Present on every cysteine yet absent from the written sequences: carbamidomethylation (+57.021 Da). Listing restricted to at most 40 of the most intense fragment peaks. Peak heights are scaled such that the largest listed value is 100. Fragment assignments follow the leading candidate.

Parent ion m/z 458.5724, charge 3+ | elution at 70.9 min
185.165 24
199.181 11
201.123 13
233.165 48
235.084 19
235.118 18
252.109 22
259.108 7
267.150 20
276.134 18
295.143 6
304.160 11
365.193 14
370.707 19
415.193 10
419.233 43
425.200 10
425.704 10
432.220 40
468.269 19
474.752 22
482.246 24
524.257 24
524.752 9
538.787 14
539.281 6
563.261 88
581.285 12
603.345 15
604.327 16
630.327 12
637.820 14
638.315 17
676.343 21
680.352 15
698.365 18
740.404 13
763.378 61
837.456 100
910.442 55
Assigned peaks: 563.261: y4, 763.378: y6, 910.442: y7, 432.220: y3, 185.165: a2, 524.257: y8++, 252.109: int(NH), 676.343: y5, 698.365: b6, 680.352: b6-H2O, 365.193: int(LNH), 637.820: y10++, 201.123: int(SI), 581.285: y9++, 304.160: y2, 415.193: y3-NH3
Suggested sequence: VLNHFSIMQQ(+0.98)R
Reliability: fairly high
PTMs: deamidation on Q10 | Calculated monoisotopic mass: 1372.6922 Da | Precursor mass error: +2.3 ppm | Matched intensity: 47% | Backbone bonds with an ion: 9 of 10 | Taxon: Homo sapiens | Stretches of unproven order: Q10-R11

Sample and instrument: In terms of species, the sample is from Homo sapiens. The sample: run type: fraction series; material: cell lysate tryptic digest; method: 2D SCX-RP UHPLC-MS/MS, long gradients; fraction: SCX 100 mM salt step. Protein cleavage by trypsin. Fragmented by HCD.